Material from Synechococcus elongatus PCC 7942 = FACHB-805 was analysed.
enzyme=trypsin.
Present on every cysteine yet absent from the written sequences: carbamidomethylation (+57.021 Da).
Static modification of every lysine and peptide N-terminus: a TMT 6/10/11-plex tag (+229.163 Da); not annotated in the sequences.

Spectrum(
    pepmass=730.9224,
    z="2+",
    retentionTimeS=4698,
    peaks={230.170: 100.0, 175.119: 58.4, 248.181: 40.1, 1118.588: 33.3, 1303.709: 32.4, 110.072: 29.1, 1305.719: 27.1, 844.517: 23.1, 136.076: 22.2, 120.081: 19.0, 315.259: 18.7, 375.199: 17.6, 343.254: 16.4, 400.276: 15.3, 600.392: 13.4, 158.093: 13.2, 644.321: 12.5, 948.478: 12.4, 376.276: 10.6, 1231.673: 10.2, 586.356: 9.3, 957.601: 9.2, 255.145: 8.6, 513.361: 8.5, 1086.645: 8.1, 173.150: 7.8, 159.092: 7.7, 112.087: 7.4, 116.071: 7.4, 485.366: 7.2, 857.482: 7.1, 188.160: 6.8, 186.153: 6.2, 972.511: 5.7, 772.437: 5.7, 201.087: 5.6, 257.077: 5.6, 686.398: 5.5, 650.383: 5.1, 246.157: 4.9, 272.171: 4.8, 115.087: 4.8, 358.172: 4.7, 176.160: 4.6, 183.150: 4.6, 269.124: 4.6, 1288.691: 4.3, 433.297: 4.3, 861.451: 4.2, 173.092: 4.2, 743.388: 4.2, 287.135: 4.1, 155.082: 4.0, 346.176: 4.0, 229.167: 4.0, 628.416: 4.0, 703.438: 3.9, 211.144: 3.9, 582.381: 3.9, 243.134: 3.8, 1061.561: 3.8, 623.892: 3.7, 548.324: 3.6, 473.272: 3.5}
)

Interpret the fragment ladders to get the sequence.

The precursor ion (m/z 730.9224, charge 2+) has a neutral mass of 1459.830 Da.

y series, C-terminal residue first, counted from water plus a proton (19.018):
y1 175.119: +156.101 = R
y3 375.199: +200.080 = maybe A + E; order not shown
y 861.451: +486.252 = a stretch that the mass alone does not identify
y 948.478: +87.027 = S
y 1061.561: +113.083 = L/I
y 1118.588: +57.027 = G
End of the y ladder to MH+: 342.25 = L/I with the terminal +229.16

b series, read from the N-terminus, starting from a proton (1.007):
b1 343.254: +342.247 = L/I with the terminal +229.16
b2 400.276: +57.022 = G
b3 513.361: +113.085 = L/I
b4 600.392: +87.031 = S
b6 844.517: +244.125 = maybe F + P, or L/I + M; order not shown
b7 957.601: +113.084 = L/I
b8 1086.645: +129.044 = E
From the last b ion to the whole peptide (MH+, less water): 356.18 = a stretch that the mass alone does not identify

Putting the steps together: LGLS(244.125 Da)LE(200.080 Da)R. This is not a full sequence. Any L could be I.

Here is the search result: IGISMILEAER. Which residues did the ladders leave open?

MI accounts for the 244.125 gap (calc. 244.125).
AE accounts for the 200.080 gap (calc. 200.080).
Peptide mass: 1459.827 Da (calculated).

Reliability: 99%
Peak annotations:
  230.17 intact tag
  175.12 y1
  1118.59 y10
  844.52 b6
  315.26 a1
  375.20 y3
  343.25 b1
  400.28 b2
  600.39 b4
  158.09 y1-NH3
  948.48 y8
  957.60 b7
  513.36 b3
  1086.65 b8
  112.09 imm R-NH3
  485.37 a3
  358.17 y3-NH3
  861.45 y7
  287.14 y2-NH3
  582.38 b4-H2O
  1061.56 y9